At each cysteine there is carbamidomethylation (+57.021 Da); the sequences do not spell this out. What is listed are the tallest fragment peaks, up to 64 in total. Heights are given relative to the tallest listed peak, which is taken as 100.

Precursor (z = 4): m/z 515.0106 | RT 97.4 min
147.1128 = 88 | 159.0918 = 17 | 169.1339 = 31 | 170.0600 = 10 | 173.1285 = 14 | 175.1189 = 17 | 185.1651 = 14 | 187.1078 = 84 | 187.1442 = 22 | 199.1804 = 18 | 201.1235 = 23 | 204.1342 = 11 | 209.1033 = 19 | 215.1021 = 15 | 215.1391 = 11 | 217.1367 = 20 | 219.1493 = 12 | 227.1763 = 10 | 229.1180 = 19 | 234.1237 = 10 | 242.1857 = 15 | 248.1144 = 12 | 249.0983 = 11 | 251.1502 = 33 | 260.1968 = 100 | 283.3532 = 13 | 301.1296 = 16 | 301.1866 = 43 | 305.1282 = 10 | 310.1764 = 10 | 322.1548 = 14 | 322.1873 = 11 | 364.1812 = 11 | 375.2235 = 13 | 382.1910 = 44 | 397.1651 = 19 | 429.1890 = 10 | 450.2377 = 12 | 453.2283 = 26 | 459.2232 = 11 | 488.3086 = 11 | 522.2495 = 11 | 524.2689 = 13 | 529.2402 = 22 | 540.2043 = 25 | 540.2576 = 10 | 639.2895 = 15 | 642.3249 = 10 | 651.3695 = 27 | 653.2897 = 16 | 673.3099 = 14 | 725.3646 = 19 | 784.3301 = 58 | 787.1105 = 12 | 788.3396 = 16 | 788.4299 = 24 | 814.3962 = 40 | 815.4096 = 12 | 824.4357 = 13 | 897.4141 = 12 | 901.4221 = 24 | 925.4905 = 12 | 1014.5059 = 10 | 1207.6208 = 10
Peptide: MLHASEDLLMQHYIDLK
Chance of being right: 0.99
PTMs: none
Formula: C91H145N23O27S2
Calculated monoisotopic mass: 2056.0122 Da
Intensity explained: 42%
Cleavages seen: 12 of 16
Protein: Nucleoside diphosphate kinase (LOC127372923, A0A8C4GH80)
Ion assignments: y1 +K = 147.1128, y2 +L = 260.1968, y3 +D = 375.2235, y4 +I = 488.3086, y5 +Y = 651.3695, y6 +H = 788.4299, y8²⁺ +MQ = 524.2689, b3 +MLH = 382.1910, b4 +A = 453.2283, b5 +S = 540.2576, b7 +ED = 784.3301, b8 +L = 897.4141, y2-H2O = 242.1857, y7-NH3²⁺ = 450.2377, b3-H2O = 364.1812, b5-H2O = 522.2495, a2 = 217.1367, int. LHA = 322.1873, int. MQH = 397.1651, int. QHY = 429.1890, int. HYID = 529.2402

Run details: The sample is from Dicentrarchus labrax. Conditions of this sample: material: liver; time: 85 days of feeding. The proteins underwent trypsin digestion. Acquisition was done on Q Exactive.